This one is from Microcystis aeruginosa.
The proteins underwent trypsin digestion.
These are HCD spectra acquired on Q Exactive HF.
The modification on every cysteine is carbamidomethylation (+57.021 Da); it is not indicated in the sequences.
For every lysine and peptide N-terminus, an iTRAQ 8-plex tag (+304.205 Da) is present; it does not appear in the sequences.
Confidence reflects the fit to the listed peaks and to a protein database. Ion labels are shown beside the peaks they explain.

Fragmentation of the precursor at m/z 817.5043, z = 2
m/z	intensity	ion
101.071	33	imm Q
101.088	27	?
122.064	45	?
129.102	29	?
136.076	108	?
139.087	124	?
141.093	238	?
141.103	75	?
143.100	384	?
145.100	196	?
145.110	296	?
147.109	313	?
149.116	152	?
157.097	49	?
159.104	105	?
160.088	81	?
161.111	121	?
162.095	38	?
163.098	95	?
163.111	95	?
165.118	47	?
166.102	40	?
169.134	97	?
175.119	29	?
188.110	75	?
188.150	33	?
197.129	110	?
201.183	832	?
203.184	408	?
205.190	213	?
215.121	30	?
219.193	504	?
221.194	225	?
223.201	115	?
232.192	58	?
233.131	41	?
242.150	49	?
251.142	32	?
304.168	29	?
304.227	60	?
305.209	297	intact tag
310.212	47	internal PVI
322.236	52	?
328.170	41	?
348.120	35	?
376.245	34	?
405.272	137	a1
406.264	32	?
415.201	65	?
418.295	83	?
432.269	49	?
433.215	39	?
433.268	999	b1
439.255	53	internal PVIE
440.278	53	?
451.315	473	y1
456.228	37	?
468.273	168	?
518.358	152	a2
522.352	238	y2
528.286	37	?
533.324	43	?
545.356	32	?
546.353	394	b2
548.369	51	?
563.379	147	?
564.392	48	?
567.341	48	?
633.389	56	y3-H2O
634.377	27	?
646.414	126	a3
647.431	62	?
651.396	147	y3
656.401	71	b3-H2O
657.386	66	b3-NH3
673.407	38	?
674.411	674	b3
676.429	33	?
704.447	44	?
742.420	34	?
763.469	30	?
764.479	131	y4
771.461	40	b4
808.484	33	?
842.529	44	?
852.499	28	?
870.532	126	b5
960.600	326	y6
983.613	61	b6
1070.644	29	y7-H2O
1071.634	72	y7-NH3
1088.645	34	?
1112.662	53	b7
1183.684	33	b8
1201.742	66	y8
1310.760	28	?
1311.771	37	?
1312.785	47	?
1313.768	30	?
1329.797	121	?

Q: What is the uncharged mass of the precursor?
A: 1632.994 Da = 2 × (m/z − 1.00728).

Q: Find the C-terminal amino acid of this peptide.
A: Lysine (K)

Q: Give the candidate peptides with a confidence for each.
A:
1) QLQPVIEAK 99%

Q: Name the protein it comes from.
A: DUF3352 domain-containing protein (MAE_56290, B0JHN9), residues 506 to 514.

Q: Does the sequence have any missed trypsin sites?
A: No site was missed.

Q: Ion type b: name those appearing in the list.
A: b1, b2, b3, b4, b5, b6, b7 and b8.